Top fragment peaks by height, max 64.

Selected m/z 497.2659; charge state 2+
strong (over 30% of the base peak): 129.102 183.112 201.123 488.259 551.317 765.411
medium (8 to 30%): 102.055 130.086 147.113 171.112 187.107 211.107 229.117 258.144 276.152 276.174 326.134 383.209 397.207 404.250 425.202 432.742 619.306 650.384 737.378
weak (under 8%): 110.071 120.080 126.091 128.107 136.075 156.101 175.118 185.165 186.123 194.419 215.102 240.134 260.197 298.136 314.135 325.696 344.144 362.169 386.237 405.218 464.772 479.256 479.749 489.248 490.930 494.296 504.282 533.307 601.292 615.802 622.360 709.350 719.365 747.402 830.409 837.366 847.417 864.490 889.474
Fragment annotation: 765.411 y6+, 201.123 a2+, 488.259 p-H2O++, 551.317 y4+, 129.102 y1-H2O+, 650.384 y5+, 147.113 y1+, 404.250 y3+, 326.134 b3-H2O+, 211.107 b2-H2O+, 383.209 y6++, 187.107 internal-VD-CO, 276.152 y2+, 229.117 b2+, 102.055 a1+, 258.144 y2-H2O+, 130.086 y1-NH3+, 432.742 y7++, 425.202 b4-H2O+, 344.144 b3+, 120.080 Imm-F, 215.102 internal-VD, 325.696 y5++, 533.307 y4-H2O+, 847.417 b7+, 386.237 y3-H2O+, 747.402 y6-H2O+, 504.282 internal-VFKE, 362.169 internal-DVF
Candidate: EVDVFKEK
Reliability: secure
PTMs: none
Monoisotopic mass: 992.5179 Da
Matched intensity: 76%
Backbone bonds with an ion: 7 of 7
Protein match: Thromboxane-A synthase (TBXAS1, P24557)
Neutral mass: 992.517 Da
Order not shown by the fragments: none

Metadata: This sample is of Homo sapiens origin. Proteolytic enzyme: trypsin. Fragmentation | HCD.